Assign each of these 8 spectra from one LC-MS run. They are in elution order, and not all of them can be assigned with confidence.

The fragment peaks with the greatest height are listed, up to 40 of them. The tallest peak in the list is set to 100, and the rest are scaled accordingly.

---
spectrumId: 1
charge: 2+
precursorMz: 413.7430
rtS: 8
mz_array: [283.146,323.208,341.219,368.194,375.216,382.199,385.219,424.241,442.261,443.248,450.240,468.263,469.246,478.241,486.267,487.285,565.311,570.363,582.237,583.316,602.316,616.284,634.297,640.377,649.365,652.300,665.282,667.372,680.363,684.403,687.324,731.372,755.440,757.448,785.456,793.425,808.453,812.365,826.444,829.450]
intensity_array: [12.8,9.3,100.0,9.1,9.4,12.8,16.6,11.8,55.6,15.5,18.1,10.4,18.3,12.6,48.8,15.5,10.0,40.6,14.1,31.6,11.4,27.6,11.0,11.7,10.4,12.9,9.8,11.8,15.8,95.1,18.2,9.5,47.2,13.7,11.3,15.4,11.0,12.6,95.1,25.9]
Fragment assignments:
mz,ion
341.219,y3
684.403,y6
442.261,y4
486.267,b5
755.440,y7
570.363,y5
583.316,b6
469.246,b5-NH3
385.219,b4
680.363,b7
667.372,y6-NH3
468.263,b5-H2O
565.311,b6-H2O
323.208,y3-H2O
368.194,b4-NH3
Proposed peptide: AANKTPPK
Reliability: 0.99
From protein: Tubulin polymerization-promoting protein (Tppp, Q7TQD2)

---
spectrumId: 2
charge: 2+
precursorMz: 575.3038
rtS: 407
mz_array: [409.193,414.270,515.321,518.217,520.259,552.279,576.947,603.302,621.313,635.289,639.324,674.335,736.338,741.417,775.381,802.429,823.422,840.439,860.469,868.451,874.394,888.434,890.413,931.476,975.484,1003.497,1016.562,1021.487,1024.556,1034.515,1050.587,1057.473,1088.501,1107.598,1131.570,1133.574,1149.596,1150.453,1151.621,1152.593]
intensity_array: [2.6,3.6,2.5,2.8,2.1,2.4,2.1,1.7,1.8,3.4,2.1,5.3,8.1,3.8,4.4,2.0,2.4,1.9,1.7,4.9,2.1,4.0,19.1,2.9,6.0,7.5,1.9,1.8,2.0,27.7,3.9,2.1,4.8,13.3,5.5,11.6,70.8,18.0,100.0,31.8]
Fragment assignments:
mz,ion
1149.596,p
890.413,b8
736.338,b6
1003.497,b9
741.417,y7
414.270,y4
635.289,b5
409.193,b3
515.321,y5
1016.562,y9-H2O
Proposed peptide: DHRPETPGIK
Reliability: 0.90
From protein: PH and SEC7 domain-containing protein 3 (Psd3, Q2PFD7)

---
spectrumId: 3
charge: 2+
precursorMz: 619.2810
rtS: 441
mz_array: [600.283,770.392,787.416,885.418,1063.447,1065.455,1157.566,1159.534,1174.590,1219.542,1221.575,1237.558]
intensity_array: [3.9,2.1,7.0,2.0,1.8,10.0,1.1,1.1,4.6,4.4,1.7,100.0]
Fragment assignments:
mz,ion
1237.558,p
787.416,y8
600.283,y6-NH3
770.392,y8-NH3
885.418,y9-NH3
1063.447,b11
Proposed peptide: GDYDGIGGRGDR
Reliability: 0.60
Other possibilities: another sequence or form, 0.40

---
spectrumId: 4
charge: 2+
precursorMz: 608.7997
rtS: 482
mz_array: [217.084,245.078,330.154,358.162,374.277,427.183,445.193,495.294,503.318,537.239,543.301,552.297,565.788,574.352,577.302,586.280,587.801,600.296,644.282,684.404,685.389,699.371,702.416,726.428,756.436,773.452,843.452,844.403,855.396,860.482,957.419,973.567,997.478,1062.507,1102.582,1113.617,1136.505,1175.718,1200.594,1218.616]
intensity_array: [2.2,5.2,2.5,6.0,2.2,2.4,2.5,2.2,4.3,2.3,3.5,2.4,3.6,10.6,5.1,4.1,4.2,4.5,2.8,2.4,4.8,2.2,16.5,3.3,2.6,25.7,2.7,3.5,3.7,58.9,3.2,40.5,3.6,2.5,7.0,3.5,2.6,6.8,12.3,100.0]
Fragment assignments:
mz,ion
600.296,p-NH3^2+
957.419,b8
Proposed peptide: SQEM(ox)HSLQLK
Reliability: 0.60
Other possibilities: another sequence or form, 0.40
Probably co-isolated: DELSAQAEVKK, charge 2, m/z 609.32; its peaks: b2 245.078, b3 358.162, y3 374.277, b4 445.193, y4 503.318, y5 574.352, y6 702.416, y7 773.452, y8 860.482, y9 973.567

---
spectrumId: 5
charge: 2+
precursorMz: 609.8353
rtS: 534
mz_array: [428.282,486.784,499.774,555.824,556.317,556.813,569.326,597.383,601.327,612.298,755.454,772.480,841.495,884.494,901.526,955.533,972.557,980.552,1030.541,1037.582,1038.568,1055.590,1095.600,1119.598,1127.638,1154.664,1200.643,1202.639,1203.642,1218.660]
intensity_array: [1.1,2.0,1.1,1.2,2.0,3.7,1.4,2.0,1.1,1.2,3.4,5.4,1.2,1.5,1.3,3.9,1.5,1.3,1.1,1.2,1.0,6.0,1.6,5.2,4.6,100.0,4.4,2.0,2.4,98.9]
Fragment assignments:
mz,ion
1218.660,p
772.480,y7
1119.598,y10
955.533,y9-NH3
755.454,y7-NH3
597.383,y5-NH3
486.784,y9^2+
972.557,y9
884.494,y8-NH3
980.552,b10-CH4SO
901.526,y8
612.298,b7-CH4SO
601.327,p-NH3^2+
Proposed peptide: VM(ox)AEGTAVLRR
Reliability: 0.90
From protein: MOB-like protein phocein (Mob4, Q6PEB6)

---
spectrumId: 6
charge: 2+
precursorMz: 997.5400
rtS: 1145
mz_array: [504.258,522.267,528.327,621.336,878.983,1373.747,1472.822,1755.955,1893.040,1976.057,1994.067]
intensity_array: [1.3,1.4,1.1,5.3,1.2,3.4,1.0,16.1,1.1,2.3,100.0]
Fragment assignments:
mz,ion
1994.067,p
1755.955,y16
621.336,b6
1373.747,y12
522.267,b5
504.258,b5-H2O
1893.040,y17
528.327,y4
1472.822,y13
Proposed peptide: THPSVVPGC(cam)IAFSLPQRK
Reliability: 0.90
From protein: Vesicle-fusing ATPase (Nsf, P46460)

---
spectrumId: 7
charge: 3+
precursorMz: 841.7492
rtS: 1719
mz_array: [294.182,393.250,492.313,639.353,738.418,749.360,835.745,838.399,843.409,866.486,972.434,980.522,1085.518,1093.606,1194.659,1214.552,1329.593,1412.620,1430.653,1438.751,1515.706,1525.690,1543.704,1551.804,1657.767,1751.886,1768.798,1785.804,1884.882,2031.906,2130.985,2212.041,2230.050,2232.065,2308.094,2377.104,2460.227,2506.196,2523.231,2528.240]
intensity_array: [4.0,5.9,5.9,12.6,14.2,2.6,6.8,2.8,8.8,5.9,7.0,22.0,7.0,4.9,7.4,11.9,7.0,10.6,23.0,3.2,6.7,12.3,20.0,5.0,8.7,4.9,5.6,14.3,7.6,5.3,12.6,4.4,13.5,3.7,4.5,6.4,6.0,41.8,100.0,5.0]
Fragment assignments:
mz,ion
2523.231,p
1430.653,b13
980.522,y8
1543.704,b14
1785.804,b16
738.418,y6
2230.050,b20
2130.985,b19
639.353,y5
1525.690,b14-H2O
1214.552,b11
1412.620,b13-H2O
1657.767,b15
1884.882,b17
1194.659,y10
1085.518,b10
972.434,b9
1329.593,b12
835.745,p-H2O^3+
2377.104,b21
866.486,y7
492.313,y4
393.250,y3
1768.798,b16-NH3
2031.906,b18
1551.804,y13
1093.606,y9
1751.886,y15
2212.041,b20-H2O
294.182,y2
1438.751,y12
Proposed peptide: SSKNPEEAELEDTLNQVM(ox)VVFK
Reliability: 0.99
From protein: Cullin-1 (Cul1, Q9WTX6)

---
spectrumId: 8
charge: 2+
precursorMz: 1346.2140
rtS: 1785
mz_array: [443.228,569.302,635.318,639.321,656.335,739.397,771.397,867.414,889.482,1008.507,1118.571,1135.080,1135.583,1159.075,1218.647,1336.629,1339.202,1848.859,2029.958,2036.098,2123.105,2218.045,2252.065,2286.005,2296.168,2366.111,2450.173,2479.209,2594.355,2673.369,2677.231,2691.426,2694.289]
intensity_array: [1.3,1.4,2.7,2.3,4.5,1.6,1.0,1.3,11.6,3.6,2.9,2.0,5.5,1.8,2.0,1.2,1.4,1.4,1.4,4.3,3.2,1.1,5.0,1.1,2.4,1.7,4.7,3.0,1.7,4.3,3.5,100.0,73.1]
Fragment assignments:
mz,ion
1135.583,b11
656.335,b6
2036.098,y19
1008.507,y9
2123.105,y20
635.318,y6
1218.647,y11
569.302,b5
Proposed peptide: NVNQLSPDGPLPQLPLPYINSSATR
Reliability: 0.90
From protein: Trafficking protein particle complex 8 (Trappc8, A0A286YCX6)

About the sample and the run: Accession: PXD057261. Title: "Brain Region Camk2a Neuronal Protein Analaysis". The biological source of the sample is Mus musculus. Camk2a+ excitatory neurons in mice were labelled in vivo with a cell-type-specific BONCAT tool (mutant PheRS expressed under Camk2a-Cre), brain regions were dissected, and labelled nascent proteins were enriched and analysed by LC-MS. These runs compare cortex from a BONCAT transgenic mouse with a wild-type background control to identify labelled neuronal proteins. enzyme=trypsin. Data acquired on timsTOF Pro.